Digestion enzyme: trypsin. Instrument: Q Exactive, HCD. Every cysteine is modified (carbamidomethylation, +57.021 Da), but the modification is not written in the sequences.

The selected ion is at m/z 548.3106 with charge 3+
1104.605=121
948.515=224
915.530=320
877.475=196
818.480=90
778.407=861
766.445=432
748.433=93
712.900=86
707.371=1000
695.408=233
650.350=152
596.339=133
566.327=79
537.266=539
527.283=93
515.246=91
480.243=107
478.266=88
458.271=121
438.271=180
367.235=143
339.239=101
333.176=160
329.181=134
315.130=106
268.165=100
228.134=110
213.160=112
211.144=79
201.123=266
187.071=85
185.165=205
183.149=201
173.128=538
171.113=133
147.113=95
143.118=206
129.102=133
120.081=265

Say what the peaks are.
immonium F = 120.081 | y1-H2O = 129.102 | int(IG-CO) = 143.118 | y1 = 147.113 | int(IG) = 171.113 | a2 = 173.128 | int(PI-CO) = 183.149 | int(GE) = 187.071 | b2 = 201.123 | int(PI) = 211.144 | int(GVA) = 228.134 | int(PIG) = 268.165 | b3 = 329.181 | y3 = 333.176 | int(PIGV) = 367.235 | int(PIGVA) = 438.271 | y4 = 480.243 | y5 = 537.266 | b6 = 596.339 | y6 = 650.350 | b7 = 695.408 | y7 = 707.371 | y15-H2O^2 = 712.900 | b8-H2O = 748.433 | b8 = 766.445 | y8 = 778.407 | y9 = 877.475 | y10 = 948.515 | y12 = 1104.605

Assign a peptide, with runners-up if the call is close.
1. SLQPIGVAVAGLGFGEK: 99%

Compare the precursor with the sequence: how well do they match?
The computed m/z is 548.3103; the error is therefore +0.6 ppm.

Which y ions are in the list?
y1, y3, y4, y5, y6, y7, y8, y9, y10 and y12.

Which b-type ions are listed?
b2, b3, b6, b7 and b8.

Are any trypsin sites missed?
None present.